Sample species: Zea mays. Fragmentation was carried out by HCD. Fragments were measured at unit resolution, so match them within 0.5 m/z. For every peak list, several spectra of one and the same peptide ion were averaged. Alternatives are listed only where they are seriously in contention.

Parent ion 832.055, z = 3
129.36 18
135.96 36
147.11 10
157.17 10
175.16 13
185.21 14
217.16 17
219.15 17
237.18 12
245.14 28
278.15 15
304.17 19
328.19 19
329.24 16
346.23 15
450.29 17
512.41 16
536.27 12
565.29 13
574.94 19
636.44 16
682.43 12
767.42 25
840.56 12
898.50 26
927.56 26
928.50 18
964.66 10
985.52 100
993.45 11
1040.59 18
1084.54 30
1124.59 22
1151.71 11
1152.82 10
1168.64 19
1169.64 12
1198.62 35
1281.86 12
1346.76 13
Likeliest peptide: DETYC(cam)SDGTALIQISGTAVHNNK (0.99)
Modifications: carbamidomethylation on C5
Calculated mass: 2493.1442 Da
Matched intensity: 38%
Bond coverage: 11 of 22
Order taken from the database: D1-E2, C5-L11, G16-T17, A18-V19, H20-N22
Fragment ions:
ion	m/z
immonium Y	135.96
b2+	245.14
y9+	927.56
b3-H2O+	328.19
y11+	1168.64
y9+ isotope	928.50
y10+	1040.59
a2+	217.16
y4+	512.41
b3+	346.23
y8+	840.56
y12+	1281.86
y6+	682.43
y11+ isotope	1169.64
y19++	993.45
y11-NH3+	1151.71
y1+	147.11